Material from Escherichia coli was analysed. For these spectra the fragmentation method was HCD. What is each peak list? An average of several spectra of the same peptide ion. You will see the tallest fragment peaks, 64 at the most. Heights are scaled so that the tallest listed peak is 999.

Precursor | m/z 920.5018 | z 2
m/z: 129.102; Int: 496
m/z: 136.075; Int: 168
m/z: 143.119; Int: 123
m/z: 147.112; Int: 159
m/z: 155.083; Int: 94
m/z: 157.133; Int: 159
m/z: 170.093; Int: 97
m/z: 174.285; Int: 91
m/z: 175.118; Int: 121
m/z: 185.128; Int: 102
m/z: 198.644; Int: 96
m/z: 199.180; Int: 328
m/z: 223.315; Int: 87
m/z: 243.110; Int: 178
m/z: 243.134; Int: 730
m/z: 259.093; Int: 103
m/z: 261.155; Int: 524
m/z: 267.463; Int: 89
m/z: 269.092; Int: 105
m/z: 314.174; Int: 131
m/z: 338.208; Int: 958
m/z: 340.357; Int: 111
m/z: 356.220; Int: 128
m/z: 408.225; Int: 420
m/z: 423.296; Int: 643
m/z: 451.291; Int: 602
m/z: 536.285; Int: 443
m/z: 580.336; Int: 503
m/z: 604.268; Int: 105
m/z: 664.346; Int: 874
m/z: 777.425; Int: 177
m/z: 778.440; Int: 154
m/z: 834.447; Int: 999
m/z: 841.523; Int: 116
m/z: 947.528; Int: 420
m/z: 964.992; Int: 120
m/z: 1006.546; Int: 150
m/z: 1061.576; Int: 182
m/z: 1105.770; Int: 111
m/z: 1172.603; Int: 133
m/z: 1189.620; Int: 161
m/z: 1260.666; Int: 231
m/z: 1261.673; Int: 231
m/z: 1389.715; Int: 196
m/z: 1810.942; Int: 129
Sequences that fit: {"E[-18.0106]LLIEAQNLGLGAQFGGK": "99%"}
Bond coverage: 13 of 17
Protein: Fumarate hydratase class I, aerobic (fumA, P0AC33)
Fragment assignments:
| m/z | ion |
|---|---|
| 147.112 | y1 |
| 261.155 | y3 |
| 408.225 | y4 |
| 536.285 | y5 |
| 664.346 | y7 |
| 777.425 | y8 |
| 834.447 | y9 |
| 947.528 | y10 |
| 1061.576 | y11 |
| 1189.620 | y12 |
| 1260.666 | y13 |
| 1389.715 | y14 |
| 338.208 | b3 |
| 451.291 | b4 |
| 580.336 | b5 |
| 1006.546 | b9 |
| 129.102 | y1-H2O |
| 1172.603 | y12-NH3 |
| 423.296 | a4 |
| 243.110 | int QN |
| 243.134 | int IE |
| 314.174 | int IEA |
| 356.220 | int LIE |
| 778.440 | y8 isotope |
| 1261.673 | y13 isotope |